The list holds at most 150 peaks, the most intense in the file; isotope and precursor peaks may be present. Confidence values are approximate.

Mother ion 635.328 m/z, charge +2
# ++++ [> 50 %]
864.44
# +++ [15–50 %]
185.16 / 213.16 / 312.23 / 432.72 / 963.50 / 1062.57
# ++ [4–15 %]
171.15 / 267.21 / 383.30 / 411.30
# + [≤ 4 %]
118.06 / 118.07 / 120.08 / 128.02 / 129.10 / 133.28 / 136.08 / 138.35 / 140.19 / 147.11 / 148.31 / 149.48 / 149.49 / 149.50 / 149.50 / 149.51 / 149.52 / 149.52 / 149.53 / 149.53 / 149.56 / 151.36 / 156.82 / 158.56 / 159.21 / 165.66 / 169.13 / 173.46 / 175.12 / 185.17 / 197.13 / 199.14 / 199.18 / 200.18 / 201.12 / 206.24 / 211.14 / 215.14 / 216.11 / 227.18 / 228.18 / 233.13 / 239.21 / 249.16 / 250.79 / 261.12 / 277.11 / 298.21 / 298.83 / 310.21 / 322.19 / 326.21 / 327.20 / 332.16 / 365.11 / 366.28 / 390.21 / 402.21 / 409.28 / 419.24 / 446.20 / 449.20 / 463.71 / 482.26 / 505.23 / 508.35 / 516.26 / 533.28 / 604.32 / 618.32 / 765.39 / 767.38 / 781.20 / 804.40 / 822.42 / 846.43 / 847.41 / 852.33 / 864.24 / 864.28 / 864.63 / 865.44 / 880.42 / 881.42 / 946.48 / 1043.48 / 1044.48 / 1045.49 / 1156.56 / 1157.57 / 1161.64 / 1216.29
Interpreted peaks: 175.12 [y1 +R]; 390.21 [y3 +QS]; 505.23 [y4 +D]; 618.32 [y5 +L]; 765.39 [y6 +F]; 880.42 [y7 +D]; 1043.48 [y8 +Y]; 1156.56 [y9 +L]; 227.18 [b2 +LL]; 199.18 [a2]; 120.08 [immonium F]; 136.08 [immonium Y]; 200.18 [a2 isotope]; 228.18 [b2 isotope]; 881.42 [y7 isotope]; 1044.48 [y8 isotope]; 1045.49 [y8 2nd isotope]; 1157.57 [y9 isotope]
Proposed peptide: LLYDFLDQSR [45%]
Precursor neutral mass: 1268.641 Da

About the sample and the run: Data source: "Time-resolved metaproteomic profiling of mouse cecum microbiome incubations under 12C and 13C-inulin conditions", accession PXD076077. Peptides were generated by digestion with trypsin. Instrument: Orbitrap Fusion (fragmentation by HCD).